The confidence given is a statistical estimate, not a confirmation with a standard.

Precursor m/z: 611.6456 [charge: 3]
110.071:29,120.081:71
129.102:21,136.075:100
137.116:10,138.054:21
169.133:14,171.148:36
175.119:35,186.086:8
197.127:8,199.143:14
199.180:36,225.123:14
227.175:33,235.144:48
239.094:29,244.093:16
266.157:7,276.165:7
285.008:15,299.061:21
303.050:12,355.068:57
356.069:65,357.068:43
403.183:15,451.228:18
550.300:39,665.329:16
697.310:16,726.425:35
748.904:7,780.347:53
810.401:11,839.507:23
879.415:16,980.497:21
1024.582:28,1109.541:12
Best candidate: VYNENLVHMIEHAQK(+8)
Confidence in the match: low, 45%
Next best: something else - low, 55%
Measured neutral mass: 1831.915 Da
Fragment assignments:
- y1-H2O, 137.116
- y2-NH3, 266.157
- a2, 235.144
- Imm-H, 110.071
- Imm-Y, 136.075

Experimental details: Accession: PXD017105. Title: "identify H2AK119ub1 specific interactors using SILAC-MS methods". Organism(s): Homo sapiens. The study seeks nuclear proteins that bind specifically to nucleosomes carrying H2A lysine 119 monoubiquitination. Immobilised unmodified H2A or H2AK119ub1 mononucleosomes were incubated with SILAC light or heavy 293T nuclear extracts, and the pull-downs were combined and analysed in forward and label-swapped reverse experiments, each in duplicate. Experimental condition: strain: HEK293T; material: nuclear extract pull-down; extract: mononucleosome pull-down, in-gel digest; bait: H2AK119ub1 mononucleosome and unmodified H2A mononucleosome mixed. Protease for the digest: trypsin. Fragmentation was carried out by HCD, with Q Exactive as the instrument.